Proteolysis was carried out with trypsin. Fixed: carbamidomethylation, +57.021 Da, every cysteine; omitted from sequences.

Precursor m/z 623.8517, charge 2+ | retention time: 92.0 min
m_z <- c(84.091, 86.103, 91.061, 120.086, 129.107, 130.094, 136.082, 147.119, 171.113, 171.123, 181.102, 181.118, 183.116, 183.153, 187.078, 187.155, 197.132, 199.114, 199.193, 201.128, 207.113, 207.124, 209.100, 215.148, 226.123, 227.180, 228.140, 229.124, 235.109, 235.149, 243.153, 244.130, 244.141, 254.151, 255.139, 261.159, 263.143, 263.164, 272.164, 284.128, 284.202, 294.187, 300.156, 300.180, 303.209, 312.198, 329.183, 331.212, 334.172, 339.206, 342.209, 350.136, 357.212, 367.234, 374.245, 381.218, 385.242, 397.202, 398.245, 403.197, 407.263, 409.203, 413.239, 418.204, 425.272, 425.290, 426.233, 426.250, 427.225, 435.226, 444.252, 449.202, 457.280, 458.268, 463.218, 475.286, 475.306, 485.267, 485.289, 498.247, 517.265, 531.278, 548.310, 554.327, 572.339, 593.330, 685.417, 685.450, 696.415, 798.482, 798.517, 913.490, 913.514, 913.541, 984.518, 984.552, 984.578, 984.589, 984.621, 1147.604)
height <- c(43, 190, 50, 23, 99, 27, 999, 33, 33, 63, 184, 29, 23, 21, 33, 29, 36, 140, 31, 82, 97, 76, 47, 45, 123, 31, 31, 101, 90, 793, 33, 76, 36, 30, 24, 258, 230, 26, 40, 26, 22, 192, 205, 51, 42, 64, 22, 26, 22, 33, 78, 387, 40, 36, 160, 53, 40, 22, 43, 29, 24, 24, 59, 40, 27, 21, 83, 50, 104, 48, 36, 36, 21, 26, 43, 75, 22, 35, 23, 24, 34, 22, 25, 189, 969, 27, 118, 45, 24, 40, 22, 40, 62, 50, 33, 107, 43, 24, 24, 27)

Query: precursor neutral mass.
1245.689 Da, found by subtracting 1.00728 from the m/z and multiplying the difference by 2.

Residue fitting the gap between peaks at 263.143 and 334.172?
The gap equals 71.029 and corresponds to alanine (A), which has a residue mass of 71.037.

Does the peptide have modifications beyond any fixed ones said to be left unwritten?
No, nothing to report.

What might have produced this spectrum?
VYADLLPTLNK
Certainty: 0.99
Other candidates: none

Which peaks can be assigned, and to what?
147.119 -> y1; 261.159 -> y2; 374.245 -> y3; 475.286 -> y4; 572.339 -> y5; 685.417 -> y6; 798.517 -> y7; 913.541 -> y8; 457.280 -> y8²⁺; 984.578 -> y9; 1147.604 -> y10; 263.143 -> b2; 334.172 -> b3; 449.202 -> b4; 244.130 -> y2-NH3; 357.212 -> y3-NH3; 458.268 -> y4-NH3; 554.327 -> y5-H2O; 235.149 -> a2; 294.187 -> int LPT-H2O; 300.156 -> int ADL; 312.198 -> int LPT; 329.183 -> int TLN; 342.209 -> int DLL; 350.136 -> int YAD; 413.239 -> int ADLL; 425.272 -> int LLPT; 426.233 -> int PTLN; 463.218 -> int YADL

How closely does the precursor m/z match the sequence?
The expected m/z is 623.8557, making the error -6.4 ppm.

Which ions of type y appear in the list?
y1, y2, y3, y4, y5, y6, y7, y8, y9 and y10.

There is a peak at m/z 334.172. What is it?
m/z 334.172 represents b3, namely the first 3 residues (VYA), charge 1+.